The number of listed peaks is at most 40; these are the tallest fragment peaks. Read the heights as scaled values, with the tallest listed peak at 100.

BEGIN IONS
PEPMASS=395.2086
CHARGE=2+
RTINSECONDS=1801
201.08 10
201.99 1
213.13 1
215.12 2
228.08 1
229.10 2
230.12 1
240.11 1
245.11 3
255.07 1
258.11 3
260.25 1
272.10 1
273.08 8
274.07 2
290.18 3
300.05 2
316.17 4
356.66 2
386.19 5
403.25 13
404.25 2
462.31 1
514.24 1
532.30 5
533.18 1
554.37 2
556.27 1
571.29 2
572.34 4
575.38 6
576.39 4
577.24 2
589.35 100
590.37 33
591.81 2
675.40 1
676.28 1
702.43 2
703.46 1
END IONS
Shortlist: {"SLGEIDR": "99%"}
Mods: none; Elemental formula: C32H56N10O13; Calculated monoisotopic mass: 788.4028 Da; Error: -0.2 ppm; Matched intensity: 77%; Cleavages seen: 5 of 6; Measured neutral mass: 788.403 Da; Stretches of unproven order: D6-R7
Ion assignments: 201.08 (b2+) | 258.11 (b3+) | 273.08 (y2-NH3+) | 290.18 (y2+) | 403.25 (y3+) | 404.25 (y3+ isotope) | 532.30 (y4+) | 533.18 (y4+ isotope) | 572.34 (y5-NH3+) | 589.35 (y5+) | 590.37 (y5+ isotope) | 702.43 (y6+) | 703.46 (y6+ isotope)

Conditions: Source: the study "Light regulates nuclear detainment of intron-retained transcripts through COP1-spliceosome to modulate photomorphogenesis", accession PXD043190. The sample was prepared from Arabidopsis thaliana. The sample: genotype: DCS6 overexpression (YFP tag); treatment: immunoprecipitation bait DCS6 (YFP tag). Protease used: trypsin. Instrument and fragmentation method: Orbitrap Fusion, HCD. Expect fragment mass errors of up to 0.5 m/z.